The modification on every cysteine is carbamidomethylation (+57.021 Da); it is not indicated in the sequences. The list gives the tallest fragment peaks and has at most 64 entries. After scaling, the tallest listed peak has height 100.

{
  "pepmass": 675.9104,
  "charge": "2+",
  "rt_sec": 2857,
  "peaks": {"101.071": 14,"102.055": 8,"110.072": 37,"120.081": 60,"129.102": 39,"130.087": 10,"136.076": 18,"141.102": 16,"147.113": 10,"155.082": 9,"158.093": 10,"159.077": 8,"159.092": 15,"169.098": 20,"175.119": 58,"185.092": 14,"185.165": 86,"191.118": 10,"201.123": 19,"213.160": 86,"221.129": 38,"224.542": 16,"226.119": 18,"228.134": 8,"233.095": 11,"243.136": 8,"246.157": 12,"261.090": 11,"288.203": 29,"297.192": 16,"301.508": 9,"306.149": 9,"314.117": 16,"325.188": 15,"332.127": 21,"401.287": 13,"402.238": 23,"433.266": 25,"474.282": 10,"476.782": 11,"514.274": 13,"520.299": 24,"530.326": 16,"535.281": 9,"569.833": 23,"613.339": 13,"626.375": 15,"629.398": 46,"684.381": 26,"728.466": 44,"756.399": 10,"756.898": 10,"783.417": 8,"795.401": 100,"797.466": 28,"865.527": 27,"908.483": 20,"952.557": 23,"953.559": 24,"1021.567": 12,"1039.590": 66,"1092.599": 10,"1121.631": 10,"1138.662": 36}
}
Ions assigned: 102.055 -> immonium E | 110.072 -> immonium H | 158.093 -> y1-NH3 | 175.119 -> y1 | 185.165 -> a2 | 213.160 -> b2 | 243.136 -> EL internal | 288.203 -> y2 | 401.287 -> y3 | 402.238 -> b8-H2O++ | 433.266 -> y7++ | 476.782 -> y8++ | 520.299 -> y9++ | 530.326 -> y4 | 569.833 -> y10++ | 626.375 -> y11++ | 629.398 -> y5 | 728.466 -> y6 | 865.527 -> y7 | 952.557 -> y8 | 953.559 -> y8 M+1 | 1039.590 -> y9 | 1121.631 -> y10-NH3 | 1138.662 -> y10
Suggested sequence: VLVSSHVVELLR, high
Precursor mass error: +2.3 ppm
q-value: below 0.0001
Measured neutral mass: 1349.806 Da
Order taken from the database: none
Probable co-eluting peptide: EMALLPYTSTAR, 2+, precursor 676.85. Ions: 246.157 -> y2 | 261.090 -> b2 | 332.127 -> b3 | 535.281 -> y5 | 795.401 -> y7 | 908.483 -> y8 | 1021.567 -> y9 | 1092.599 -> y10

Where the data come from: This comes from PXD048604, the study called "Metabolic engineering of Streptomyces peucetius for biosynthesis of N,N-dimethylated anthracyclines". The sample derives from Streptomyces peucetius subsp. caesius. Digestion of the proteins employed trypsin. The spectra come from Q Exactive HF, and fragmentation was by HCD.